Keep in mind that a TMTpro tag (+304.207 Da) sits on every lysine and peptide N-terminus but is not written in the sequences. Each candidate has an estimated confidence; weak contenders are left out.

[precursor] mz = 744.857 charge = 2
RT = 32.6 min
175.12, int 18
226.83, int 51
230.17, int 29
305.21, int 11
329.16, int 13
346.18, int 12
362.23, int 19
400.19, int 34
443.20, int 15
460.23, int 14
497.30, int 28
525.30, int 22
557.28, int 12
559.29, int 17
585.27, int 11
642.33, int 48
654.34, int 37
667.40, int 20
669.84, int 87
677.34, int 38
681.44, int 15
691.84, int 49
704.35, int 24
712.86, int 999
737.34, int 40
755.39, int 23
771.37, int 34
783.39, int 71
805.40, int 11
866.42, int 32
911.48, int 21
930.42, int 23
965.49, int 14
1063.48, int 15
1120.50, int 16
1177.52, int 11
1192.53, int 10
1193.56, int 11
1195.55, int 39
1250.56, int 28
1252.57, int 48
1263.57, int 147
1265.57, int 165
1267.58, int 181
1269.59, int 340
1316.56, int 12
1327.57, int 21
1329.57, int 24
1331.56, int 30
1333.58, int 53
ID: GYEEM(+15.99)VNNGR (fairly confident)
Molecular formula: C55[13C]7H98N16[15N]2O22S; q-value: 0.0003; Observed mass: 1487.699 Da; Order not shown by the fragments: N8-G9
Fragment ions: 712.86: prec-64^2, 783.39: b4, 642.33: y6-64, 654.34: b3, 771.37: y7-64, 866.42: b5-64, 497.30: a2, 930.42: b5, 755.39: a4, 525.30: b2, 362.23: b1, 175.12: y1, 559.29: y5, 443.20: y4-17, 1063.48: y9-64, 965.49: b6-64, 460.23: y4, 329.16: y3-17, 346.18: y3, 305.21: cleaved tag

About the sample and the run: Digestion of the proteins employed trypsin. Analysis was carried out on Orbitrap Fusion Lumos.